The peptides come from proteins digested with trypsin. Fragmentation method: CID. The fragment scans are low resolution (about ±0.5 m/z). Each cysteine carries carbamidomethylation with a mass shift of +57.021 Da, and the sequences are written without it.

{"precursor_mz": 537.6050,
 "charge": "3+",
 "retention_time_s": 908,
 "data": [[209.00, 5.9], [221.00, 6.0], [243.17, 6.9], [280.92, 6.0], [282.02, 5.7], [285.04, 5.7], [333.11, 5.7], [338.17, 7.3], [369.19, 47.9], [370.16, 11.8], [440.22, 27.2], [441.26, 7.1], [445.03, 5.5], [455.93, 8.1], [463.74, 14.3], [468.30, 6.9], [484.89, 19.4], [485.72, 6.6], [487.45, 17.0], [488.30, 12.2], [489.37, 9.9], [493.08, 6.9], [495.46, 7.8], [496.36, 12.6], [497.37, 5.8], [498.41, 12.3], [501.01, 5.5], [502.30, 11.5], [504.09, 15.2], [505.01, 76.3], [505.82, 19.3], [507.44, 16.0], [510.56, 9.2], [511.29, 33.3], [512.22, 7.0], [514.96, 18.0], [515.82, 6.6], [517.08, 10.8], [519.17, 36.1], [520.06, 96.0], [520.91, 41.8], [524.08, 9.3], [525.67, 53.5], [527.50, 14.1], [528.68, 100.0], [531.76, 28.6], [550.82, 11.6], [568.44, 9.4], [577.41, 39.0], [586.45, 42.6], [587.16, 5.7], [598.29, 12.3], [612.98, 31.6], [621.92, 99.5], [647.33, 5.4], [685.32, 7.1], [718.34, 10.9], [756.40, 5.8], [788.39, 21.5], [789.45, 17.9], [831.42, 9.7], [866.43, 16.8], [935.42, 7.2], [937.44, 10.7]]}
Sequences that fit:
- RPNTGAGGGGTSSAAPPR: 0.90
Share of listed intensity explained: 35%
Bond coverage: 5 of 17
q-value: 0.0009
Observed mass: 1609.793 Da
Fragment assignments:
| m/z | ion |
|---|---|
| 621.92 | b15²⁺ |
| 369.19 | y3 |
| 586.45 | b14²⁺ |
| 577.41 | b14-H2O²⁺ |
| 511.29 | y5 |
| 612.98 | b15-H2O²⁺ |
| 531.76 | precursor-H2O³⁺ |
| 440.22 | y4 |
| 507.44 | b12²⁺ |
| 463.74 | b11²⁺ |
| 598.29 | y6 |
| 370.16 | y3 M+1 |
| 550.82 | b13²⁺ |
| 685.32 | y7 |
| 441.26 | y4 M+1 |
| 512.22 | y5 M+1 |